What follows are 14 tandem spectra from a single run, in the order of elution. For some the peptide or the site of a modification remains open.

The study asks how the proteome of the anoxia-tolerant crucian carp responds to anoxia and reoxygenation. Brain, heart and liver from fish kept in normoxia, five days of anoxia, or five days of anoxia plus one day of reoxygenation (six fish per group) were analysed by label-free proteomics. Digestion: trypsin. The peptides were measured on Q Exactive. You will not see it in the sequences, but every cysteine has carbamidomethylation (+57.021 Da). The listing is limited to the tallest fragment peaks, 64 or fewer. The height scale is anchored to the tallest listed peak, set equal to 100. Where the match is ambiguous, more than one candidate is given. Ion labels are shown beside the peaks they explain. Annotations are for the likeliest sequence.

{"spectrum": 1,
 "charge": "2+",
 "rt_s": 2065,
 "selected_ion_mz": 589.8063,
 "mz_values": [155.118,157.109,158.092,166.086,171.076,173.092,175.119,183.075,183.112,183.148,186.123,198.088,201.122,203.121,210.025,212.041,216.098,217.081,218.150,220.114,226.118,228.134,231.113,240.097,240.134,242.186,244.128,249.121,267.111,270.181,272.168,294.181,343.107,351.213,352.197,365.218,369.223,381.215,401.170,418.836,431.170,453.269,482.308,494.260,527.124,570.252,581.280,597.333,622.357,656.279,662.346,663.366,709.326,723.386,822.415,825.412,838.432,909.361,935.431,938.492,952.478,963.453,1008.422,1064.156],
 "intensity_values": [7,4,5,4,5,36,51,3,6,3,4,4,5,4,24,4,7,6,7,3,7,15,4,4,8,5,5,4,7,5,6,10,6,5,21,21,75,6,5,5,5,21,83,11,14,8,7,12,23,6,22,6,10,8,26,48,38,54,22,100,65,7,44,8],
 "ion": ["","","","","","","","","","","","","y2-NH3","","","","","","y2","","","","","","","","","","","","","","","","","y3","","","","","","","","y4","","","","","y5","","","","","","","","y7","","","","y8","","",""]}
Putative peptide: (+42.01)-AINTDKEFAK
ID confidence: 0.75
Competing matches: none close

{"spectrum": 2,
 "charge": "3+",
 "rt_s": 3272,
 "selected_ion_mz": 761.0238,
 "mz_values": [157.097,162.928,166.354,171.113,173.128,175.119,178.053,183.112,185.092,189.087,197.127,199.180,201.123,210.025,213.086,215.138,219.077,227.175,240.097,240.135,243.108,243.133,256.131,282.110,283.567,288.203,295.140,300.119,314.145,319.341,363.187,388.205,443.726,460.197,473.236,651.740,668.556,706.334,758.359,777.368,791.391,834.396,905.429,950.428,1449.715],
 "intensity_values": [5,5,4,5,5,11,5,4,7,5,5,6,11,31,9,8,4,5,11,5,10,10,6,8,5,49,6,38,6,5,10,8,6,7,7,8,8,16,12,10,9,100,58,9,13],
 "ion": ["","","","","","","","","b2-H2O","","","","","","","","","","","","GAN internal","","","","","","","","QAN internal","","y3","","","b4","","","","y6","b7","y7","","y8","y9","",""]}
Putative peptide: TTEQANLMSETAVAGANQTSEK
ID confidence: 0.90
Competing matches: none close
Share of listed intensity explained: 41%
Cleavages seen: 7 of 21
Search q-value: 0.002

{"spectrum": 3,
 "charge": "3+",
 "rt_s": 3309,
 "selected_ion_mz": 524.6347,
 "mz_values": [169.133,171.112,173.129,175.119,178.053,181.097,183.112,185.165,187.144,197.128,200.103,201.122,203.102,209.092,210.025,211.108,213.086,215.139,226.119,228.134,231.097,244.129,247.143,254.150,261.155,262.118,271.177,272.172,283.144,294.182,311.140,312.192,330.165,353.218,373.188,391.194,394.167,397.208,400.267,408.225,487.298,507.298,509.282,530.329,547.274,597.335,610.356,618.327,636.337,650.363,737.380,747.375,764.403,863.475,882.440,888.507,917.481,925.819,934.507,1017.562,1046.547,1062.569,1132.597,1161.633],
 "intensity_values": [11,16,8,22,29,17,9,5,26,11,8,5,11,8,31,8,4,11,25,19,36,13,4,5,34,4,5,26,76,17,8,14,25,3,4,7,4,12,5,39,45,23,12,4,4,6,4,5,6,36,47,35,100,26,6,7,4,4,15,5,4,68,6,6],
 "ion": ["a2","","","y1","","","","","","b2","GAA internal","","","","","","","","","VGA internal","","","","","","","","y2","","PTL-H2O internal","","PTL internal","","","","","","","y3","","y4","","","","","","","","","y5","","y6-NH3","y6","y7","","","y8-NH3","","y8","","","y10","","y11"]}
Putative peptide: VPTLVGAAVNYSKPR
ID confidence: 0.99
Competing matches: none close
Share of listed intensity explained: 42%
Cleavages seen: 11 of 14
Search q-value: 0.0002

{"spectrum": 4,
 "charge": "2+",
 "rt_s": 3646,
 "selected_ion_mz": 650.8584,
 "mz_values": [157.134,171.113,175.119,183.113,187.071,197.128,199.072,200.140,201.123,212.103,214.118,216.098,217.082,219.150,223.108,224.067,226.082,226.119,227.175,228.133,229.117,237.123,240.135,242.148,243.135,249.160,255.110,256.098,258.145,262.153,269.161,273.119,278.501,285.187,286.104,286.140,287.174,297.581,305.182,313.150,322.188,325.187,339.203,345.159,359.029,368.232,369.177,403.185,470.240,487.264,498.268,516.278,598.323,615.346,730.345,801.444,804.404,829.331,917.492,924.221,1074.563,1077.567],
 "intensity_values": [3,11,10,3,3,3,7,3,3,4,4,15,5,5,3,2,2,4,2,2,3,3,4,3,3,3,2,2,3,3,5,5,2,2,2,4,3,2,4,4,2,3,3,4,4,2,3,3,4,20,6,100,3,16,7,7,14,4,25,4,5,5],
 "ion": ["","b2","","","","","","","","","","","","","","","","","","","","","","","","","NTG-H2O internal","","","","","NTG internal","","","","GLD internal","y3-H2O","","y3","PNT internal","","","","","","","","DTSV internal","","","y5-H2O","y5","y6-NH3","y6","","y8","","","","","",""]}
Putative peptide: LGLDTSVVPNTGK
ID confidence: 0.75
Competing matches: none close

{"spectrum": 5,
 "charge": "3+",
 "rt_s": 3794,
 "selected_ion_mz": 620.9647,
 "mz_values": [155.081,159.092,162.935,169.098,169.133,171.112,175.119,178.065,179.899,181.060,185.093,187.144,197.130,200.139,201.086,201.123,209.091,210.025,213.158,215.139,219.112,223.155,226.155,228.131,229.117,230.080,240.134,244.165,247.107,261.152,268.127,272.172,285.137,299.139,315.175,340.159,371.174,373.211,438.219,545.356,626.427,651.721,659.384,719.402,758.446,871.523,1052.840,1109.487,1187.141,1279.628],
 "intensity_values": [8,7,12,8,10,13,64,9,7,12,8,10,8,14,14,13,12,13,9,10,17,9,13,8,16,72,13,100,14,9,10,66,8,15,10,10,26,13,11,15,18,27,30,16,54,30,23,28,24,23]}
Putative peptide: no reliable match

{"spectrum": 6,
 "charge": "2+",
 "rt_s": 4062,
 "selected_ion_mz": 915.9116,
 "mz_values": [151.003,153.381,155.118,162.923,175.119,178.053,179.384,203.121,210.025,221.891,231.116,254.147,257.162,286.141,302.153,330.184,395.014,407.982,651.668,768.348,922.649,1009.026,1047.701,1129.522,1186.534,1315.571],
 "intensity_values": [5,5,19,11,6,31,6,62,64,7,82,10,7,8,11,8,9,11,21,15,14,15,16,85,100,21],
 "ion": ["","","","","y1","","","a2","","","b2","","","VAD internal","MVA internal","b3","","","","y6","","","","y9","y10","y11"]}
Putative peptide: VMVADEGPYTCSFQAR
ID confidence: 0.90
Competing matches: none close
Share of listed intensity explained: 61%
Cleavages seen: 7 of 15
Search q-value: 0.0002

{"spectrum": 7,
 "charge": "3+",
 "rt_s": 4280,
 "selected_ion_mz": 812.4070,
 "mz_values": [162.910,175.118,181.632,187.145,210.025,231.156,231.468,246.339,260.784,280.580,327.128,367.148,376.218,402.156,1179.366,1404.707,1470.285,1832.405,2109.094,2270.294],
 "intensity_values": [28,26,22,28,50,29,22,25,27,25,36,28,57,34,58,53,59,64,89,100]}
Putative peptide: none found

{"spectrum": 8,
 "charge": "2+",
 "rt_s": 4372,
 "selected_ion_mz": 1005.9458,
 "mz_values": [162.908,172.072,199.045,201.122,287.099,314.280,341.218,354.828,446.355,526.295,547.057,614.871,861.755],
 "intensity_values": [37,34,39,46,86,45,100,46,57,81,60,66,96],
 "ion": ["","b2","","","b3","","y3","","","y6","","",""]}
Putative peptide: GNDISSGCVMSDYVGAGPPK
ID confidence: 0.60
Competing matches: none close

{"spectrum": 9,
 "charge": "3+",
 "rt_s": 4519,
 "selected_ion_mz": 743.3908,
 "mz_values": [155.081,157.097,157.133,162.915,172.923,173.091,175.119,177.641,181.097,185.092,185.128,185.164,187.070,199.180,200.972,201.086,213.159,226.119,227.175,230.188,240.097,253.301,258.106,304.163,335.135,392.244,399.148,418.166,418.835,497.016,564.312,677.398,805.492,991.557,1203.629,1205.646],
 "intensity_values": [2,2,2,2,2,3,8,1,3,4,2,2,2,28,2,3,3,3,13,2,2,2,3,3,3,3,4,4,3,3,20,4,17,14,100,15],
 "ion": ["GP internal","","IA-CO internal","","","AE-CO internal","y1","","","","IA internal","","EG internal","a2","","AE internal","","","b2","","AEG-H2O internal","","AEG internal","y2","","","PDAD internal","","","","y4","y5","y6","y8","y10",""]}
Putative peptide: IIAEGANGPTTPDADKIFIER
ID confidence: 0.45
Competing matches: IIAEGANGPTTPDADKIFLER (prob. 0.45)
The I/L forms fit the peaks equally well.

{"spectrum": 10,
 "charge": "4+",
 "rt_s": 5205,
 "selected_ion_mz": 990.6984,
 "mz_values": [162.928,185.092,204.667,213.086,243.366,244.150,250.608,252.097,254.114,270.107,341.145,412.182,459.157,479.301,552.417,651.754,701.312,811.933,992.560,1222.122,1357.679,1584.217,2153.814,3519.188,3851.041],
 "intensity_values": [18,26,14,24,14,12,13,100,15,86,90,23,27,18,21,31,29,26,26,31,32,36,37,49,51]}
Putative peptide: no reliable match

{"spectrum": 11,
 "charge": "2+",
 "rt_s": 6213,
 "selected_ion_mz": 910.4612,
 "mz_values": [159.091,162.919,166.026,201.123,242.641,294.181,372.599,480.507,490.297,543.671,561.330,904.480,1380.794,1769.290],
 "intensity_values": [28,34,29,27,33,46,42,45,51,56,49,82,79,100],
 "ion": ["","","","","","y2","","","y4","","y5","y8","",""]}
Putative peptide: VSEMAEGIVVEDAPVFK
ID confidence: 0.90
Competing matches: none close
Share of listed intensity explained: 32%
Cleavages seen: 4 of 16
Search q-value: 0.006

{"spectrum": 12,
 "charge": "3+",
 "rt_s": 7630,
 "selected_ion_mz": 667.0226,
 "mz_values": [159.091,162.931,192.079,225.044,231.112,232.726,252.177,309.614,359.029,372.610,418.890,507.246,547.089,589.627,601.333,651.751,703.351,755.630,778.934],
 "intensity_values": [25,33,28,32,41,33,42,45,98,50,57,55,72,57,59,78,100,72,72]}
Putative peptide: no reliable match

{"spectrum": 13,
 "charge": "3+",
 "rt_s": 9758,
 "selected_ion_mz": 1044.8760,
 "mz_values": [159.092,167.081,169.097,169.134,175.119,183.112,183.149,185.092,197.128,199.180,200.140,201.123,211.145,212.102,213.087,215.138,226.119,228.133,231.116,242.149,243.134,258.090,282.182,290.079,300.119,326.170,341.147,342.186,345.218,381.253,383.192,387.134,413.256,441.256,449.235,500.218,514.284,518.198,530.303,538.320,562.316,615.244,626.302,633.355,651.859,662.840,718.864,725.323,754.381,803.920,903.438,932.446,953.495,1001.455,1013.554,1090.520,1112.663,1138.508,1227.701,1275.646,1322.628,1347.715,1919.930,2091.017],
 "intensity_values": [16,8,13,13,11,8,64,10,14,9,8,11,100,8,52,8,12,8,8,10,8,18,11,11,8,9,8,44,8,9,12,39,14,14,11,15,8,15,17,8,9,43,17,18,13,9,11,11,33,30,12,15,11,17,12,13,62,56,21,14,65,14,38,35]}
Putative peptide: no peptide assigned

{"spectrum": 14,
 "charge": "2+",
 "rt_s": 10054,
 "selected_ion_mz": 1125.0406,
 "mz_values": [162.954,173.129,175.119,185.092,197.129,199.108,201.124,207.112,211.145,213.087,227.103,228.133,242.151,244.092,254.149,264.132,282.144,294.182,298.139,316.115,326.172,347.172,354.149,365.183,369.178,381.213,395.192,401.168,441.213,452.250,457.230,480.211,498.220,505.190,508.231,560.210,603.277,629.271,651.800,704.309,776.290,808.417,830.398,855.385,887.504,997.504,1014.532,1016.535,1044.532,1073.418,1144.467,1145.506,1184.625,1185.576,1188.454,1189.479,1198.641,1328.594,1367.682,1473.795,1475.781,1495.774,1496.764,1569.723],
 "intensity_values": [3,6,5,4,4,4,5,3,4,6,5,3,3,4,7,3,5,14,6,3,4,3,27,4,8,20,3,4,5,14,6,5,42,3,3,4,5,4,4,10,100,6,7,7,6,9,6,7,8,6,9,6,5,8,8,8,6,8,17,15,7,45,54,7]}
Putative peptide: unassigned